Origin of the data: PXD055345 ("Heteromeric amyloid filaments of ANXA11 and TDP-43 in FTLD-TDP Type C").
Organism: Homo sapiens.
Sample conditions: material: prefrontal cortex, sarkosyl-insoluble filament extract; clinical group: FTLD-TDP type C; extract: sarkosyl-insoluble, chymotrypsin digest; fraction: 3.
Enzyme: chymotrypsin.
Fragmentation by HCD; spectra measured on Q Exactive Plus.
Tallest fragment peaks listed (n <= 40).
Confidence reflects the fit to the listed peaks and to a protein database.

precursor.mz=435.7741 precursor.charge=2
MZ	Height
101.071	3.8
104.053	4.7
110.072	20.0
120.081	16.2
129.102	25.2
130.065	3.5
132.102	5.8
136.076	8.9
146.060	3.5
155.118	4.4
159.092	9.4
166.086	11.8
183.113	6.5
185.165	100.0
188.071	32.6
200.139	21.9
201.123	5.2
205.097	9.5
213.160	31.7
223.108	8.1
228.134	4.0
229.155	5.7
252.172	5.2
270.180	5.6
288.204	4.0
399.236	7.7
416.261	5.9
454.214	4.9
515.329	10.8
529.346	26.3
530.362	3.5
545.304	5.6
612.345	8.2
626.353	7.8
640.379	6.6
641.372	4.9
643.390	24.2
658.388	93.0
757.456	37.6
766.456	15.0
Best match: LVEIQRL
Confidence: 55%
Not ruled out: LVLEQLR, 20%; IVEGALRL, 10%
The evidence is split between these peptides.
Matched peaks under the best match:
* 101.07 = Imm-Q
* 132.10 = y1
* 185.17 = a2
* 213.16 = b2
* 288.20 = y2
* 399.24 = y3-NH3
* 416.26 = y3
* 529.35 = y4
* 640.38 = y5-H2O
* 658.39 = y5
* 757.46 = y6